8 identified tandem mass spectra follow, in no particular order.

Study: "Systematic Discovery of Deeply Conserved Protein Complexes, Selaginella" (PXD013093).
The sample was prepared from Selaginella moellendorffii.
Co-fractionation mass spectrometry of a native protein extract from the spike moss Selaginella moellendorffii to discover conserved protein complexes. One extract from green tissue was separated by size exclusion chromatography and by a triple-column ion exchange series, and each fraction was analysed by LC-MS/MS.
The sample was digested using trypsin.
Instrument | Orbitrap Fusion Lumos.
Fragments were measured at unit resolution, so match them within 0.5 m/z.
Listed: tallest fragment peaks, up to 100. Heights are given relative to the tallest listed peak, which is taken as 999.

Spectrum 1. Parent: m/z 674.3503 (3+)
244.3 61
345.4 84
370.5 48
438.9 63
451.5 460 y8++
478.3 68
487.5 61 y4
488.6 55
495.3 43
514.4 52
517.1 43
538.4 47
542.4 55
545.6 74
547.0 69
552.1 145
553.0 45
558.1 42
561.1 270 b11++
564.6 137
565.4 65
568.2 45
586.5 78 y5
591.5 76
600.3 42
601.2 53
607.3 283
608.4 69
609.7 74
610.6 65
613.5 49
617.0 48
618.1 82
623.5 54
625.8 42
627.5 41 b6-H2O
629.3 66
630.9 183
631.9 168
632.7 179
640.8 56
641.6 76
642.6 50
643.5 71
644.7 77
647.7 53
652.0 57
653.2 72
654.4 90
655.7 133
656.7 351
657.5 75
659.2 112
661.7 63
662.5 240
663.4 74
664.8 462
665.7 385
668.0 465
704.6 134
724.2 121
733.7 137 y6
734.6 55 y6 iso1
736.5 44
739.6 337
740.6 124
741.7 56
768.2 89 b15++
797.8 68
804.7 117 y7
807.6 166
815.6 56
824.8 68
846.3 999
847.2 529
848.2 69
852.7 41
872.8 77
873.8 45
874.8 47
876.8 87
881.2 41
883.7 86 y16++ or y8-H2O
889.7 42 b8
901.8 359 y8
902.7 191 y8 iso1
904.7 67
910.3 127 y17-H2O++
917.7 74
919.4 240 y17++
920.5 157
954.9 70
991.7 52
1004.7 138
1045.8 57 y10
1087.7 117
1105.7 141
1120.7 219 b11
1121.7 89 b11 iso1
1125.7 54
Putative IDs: {"LAANM[+15.9949]KDESGSPAFVLINK": "very high"}
Mods: oxidation on M5
Bonds covered: 8 of 18
Measured neutral mass: 2020.029 Da

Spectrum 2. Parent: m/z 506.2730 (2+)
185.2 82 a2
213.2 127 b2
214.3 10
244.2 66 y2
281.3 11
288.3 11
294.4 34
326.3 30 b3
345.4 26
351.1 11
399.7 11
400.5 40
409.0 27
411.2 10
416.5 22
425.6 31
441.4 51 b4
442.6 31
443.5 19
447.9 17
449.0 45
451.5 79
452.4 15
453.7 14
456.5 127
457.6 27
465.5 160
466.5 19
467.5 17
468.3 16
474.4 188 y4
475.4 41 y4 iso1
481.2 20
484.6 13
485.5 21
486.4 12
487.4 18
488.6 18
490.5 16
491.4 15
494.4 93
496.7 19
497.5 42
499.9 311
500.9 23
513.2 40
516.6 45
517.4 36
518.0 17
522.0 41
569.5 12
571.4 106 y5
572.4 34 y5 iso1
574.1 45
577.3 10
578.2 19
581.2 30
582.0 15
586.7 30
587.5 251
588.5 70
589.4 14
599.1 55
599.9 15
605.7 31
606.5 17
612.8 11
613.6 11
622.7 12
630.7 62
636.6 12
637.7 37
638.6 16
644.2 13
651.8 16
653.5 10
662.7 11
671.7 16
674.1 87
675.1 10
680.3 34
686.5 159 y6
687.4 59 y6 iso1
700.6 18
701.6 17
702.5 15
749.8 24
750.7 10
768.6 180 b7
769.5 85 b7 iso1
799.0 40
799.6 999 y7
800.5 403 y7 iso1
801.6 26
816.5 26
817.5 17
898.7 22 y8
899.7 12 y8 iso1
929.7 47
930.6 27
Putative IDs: {"IVIDPDDPK": "very high"}
Mods: none
Bonds covered: 6 of 8
Measured neutral mass: 1010.531 Da

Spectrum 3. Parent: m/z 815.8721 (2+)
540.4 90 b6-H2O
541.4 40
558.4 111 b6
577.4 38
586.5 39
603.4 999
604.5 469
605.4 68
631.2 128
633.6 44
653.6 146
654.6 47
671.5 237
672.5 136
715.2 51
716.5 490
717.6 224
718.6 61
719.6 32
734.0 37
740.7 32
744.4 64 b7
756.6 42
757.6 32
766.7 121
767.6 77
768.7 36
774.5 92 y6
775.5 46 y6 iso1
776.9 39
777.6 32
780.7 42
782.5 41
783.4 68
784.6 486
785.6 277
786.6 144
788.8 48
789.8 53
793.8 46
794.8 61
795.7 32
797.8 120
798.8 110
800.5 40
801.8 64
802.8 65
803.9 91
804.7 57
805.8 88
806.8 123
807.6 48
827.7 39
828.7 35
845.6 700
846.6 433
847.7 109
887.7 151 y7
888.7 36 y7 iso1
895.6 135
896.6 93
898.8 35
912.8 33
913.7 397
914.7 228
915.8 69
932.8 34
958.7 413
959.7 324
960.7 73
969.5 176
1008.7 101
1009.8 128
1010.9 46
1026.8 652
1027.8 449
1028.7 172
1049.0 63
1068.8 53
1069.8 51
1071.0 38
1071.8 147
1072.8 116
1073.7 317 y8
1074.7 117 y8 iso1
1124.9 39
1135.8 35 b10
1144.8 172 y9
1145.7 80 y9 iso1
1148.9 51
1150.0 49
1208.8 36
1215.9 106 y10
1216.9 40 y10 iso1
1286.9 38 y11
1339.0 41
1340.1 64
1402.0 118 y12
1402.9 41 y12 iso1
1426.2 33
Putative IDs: {"TQDAAAWLDYFDSK": "high"}
Mods: none
Bonds covered: 8 of 13
Measured neutral mass: 1629.730 Da

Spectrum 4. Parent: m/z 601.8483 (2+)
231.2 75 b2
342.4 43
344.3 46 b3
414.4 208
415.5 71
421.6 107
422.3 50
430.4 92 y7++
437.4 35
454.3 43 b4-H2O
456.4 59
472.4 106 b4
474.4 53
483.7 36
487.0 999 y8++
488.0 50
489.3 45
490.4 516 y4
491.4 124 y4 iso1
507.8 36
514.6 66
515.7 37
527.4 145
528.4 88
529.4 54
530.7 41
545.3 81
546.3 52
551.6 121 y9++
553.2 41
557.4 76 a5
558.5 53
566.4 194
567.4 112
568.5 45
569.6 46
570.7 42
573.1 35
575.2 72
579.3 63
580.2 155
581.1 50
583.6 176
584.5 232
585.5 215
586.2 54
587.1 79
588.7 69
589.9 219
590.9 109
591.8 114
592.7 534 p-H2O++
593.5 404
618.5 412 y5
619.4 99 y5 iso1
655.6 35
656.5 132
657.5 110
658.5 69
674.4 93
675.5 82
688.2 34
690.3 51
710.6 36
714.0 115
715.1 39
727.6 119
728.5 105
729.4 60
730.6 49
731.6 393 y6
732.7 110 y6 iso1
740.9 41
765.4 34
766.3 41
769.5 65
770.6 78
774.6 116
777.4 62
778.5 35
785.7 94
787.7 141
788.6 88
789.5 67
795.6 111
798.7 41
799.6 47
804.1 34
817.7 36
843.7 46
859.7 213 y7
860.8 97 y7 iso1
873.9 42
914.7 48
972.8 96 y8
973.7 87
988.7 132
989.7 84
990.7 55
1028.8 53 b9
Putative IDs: {"TEIQLKPFAR": "very high"}
Mods: none
Bonds covered: 7 of 9
Measured neutral mass: 1201.682 Da

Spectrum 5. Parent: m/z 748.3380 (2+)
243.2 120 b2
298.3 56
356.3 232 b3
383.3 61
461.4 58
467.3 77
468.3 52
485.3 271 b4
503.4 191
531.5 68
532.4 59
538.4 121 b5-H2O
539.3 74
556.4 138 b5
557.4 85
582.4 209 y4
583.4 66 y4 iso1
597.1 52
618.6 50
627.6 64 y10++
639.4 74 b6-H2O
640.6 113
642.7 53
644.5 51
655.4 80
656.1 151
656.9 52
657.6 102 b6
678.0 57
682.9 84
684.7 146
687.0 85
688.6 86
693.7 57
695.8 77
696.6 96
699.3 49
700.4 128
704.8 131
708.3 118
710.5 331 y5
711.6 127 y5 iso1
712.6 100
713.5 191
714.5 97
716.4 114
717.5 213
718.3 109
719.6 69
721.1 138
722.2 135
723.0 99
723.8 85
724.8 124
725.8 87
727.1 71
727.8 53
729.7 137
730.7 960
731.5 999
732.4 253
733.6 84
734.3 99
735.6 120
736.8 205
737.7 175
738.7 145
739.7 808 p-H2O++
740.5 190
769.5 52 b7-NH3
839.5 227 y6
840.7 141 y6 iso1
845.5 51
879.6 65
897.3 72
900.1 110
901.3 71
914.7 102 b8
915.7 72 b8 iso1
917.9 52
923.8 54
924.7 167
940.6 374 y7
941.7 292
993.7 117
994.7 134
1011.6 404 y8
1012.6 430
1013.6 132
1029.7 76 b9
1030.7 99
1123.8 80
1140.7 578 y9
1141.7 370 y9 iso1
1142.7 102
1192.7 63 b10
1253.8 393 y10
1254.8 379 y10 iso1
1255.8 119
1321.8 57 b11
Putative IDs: {"NQLEATEQDYER": "very high"}
Mods: none
Bonds covered: 10 of 11
Measured neutral mass: 1494.661 Da

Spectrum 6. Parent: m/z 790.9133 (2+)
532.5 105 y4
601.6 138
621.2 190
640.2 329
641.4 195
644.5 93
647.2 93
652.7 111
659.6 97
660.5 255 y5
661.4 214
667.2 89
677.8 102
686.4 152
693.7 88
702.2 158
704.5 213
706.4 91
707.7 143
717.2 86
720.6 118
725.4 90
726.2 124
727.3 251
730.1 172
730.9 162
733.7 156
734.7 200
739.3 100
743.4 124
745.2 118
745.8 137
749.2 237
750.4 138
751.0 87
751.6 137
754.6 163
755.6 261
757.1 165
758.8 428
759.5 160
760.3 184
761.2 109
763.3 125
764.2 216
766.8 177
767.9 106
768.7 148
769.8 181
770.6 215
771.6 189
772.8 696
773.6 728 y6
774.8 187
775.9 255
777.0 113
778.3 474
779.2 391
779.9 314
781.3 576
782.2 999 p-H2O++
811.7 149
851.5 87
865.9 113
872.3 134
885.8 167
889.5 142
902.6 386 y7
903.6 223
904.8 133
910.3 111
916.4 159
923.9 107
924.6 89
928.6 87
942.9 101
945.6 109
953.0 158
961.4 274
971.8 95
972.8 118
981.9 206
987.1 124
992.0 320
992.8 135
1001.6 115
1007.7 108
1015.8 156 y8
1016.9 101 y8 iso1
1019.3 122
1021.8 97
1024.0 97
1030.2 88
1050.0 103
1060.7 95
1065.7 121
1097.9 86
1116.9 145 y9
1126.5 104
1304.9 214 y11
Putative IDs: {"IYTSTIEIQDELR": "very high"}
Mods: none
Bonds covered: 7 of 12
Measured neutral mass: 1579.812 Da

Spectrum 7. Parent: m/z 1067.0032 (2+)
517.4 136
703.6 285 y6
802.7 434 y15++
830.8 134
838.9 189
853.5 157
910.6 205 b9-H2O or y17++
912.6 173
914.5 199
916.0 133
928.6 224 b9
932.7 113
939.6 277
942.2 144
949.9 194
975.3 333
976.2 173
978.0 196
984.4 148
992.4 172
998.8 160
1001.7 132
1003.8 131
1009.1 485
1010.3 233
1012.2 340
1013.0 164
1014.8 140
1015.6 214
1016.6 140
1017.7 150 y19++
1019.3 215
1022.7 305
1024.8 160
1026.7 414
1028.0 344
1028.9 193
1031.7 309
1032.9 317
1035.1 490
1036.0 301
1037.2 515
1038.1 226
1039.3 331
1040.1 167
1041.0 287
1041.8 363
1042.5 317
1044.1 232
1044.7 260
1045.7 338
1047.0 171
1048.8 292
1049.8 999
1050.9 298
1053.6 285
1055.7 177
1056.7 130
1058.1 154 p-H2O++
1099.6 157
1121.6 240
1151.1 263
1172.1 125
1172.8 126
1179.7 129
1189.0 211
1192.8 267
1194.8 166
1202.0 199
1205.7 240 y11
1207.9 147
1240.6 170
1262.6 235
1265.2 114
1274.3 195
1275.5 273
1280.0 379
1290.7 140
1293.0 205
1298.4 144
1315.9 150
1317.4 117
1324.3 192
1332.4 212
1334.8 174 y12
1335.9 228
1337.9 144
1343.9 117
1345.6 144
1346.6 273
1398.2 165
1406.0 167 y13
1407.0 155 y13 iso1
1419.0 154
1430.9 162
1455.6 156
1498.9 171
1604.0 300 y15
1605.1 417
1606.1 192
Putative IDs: {"VVDDTPTAEDDNSASQTLVR": "high"}
Mods: none
Bonds covered: 6 of 19
Measured neutral mass: 2131.992 Da

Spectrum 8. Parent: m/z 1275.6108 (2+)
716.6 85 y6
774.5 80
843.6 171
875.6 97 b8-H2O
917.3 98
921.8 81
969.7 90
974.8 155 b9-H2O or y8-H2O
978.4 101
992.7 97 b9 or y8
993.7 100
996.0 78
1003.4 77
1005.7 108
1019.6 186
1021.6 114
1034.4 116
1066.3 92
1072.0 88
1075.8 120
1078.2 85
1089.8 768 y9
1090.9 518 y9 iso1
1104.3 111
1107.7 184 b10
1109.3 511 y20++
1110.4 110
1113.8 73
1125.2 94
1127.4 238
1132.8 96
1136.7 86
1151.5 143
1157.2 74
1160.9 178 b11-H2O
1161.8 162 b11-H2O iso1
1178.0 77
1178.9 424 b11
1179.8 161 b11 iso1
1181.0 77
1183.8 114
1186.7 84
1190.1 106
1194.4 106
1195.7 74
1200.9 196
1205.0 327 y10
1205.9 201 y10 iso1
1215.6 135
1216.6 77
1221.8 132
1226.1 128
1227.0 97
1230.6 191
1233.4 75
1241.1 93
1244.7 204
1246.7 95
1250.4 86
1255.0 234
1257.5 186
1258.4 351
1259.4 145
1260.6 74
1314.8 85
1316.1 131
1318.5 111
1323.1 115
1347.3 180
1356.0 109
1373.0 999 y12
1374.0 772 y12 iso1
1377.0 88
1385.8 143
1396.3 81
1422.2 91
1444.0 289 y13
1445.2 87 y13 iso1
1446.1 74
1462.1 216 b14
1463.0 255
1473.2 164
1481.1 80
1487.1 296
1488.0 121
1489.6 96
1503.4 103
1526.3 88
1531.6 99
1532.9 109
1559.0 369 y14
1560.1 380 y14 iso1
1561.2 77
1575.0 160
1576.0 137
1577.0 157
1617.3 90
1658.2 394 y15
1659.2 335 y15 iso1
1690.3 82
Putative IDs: {"EGFPSEFVVDAPADPYLNDALQR": "high"}
Mods: none
Bonds covered: 8 of 22
Measured neutral mass: 2549.207 Da